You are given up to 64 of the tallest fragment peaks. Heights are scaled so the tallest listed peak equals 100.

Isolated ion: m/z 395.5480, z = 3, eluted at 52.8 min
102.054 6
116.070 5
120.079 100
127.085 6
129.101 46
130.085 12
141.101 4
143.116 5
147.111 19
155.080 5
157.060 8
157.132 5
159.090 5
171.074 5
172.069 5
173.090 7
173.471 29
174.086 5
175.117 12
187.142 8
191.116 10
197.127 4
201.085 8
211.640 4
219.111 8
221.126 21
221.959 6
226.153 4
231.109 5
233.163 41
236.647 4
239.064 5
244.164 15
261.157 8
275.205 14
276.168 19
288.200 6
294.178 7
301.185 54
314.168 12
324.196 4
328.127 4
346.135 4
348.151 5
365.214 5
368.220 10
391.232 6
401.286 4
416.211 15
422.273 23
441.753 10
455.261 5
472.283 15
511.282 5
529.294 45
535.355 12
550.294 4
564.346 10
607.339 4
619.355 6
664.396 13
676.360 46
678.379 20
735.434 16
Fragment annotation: 102.05 [E immonium], 120.08 [F immonium], 129.10 [y1-H2O], 130.09 [y1-NH3], 147.11 [y1], 174.09 [a2], 211.64 [y3²⁺], 275.21 [y2], 314.17 [int. AEI], 348.15 [int. FAE], 368.22 [y6²⁺], 422.27 [y3], 441.75 [y7²⁺], 535.36 [y4], 664.40 [y5], 735.43 [y6]
Leading candidate: NSTFAEIFKK (0.99)
Formula: C55H85N13O16; Mass error: -1.3 ppm; Matched intensity: 37%; Cleavages seen: 7 of 9; Residues the ladder does not order: N1-T3

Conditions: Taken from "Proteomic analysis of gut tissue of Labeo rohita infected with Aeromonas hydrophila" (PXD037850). The sample material stems from Labeo rohita. Conditions of this sample: material: intestine tissue; treatment: vehicle (PBS injection); time: 48 hours post infection. Proteolysis was carried out with trypsin. Spectra were recorded on Orbitrap Fusion using HCD fragmentation.